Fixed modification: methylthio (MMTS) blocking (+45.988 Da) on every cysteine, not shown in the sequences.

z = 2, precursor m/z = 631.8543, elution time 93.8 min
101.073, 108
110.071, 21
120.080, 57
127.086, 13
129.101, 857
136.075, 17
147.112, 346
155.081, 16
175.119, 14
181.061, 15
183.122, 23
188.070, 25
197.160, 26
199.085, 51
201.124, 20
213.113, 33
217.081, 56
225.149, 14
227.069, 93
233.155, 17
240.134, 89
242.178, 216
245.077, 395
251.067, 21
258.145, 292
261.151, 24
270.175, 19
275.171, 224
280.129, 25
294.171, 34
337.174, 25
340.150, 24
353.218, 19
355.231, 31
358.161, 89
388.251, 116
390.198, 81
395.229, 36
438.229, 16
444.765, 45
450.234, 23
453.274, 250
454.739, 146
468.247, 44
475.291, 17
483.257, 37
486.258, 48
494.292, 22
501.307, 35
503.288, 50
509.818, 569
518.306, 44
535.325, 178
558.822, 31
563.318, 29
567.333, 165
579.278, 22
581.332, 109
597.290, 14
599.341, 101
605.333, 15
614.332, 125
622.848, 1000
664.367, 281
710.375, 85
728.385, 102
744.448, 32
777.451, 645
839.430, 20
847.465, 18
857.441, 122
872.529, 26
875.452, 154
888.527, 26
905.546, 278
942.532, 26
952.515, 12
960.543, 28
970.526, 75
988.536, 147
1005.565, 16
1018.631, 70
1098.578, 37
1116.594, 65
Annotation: y_1 +K at 147.112; y_2 +Q at 275.171; y_4 +FL at 535.325; y_5 +E at 664.367; y_6 +L at 777.451; y_7 +K at 905.546; y_7(2+) at 453.274; y_8 +L at 1018.631; y_8(2+) at 509.818; y_9(2+) +D at 567.333; b_2 +ED at 245.077; b_3 +L at 358.161; b_4 +K at 486.258; b_5 +L at 599.341; b_6 +E at 728.385; b_7 +F at 875.452; b_7(2+) at 438.229; b_8 +L at 988.536; b_9 +Q at 1116.594; y_1-H2O at 129.101; y_2-NH3 at 258.145; y_7-NH3 at 888.527; y_7-NH3(2+) at 444.765; y_8-NH3(2+) at 501.307; y_9-NH3(2+) at 558.822; b_2-H2O at 227.069; b_3-H2O at 340.150; b_4-H2O at 468.247; b_5-H2O at 581.332; b_6-H2O at 710.375; b_7-H2O at 857.441; b_8-H2O at 970.526; b_9-H2O at 1098.578; a_2 at 217.081; a_8 at 960.543; precursor-H2O(2+) at 622.848; int. LEFL at 503.288; imm(F) at 120.080
Sequence: EDLKLEFLQK (0.99)
Modified residues: none
Formula: C58H95N13O18
Backbone bonds with an ion: 9 of 9
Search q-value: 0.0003
Measured neutral mass: 1261.694 Da
Order taken from the database: none

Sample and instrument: Origin (species): Heligmosomoides polygyrus bakeri. Experimental condition: material: excretory-secretory products; time: L4 stage (6 days post infection). Digested with trypsin. The instrument was LTQ Orbitrap Elite.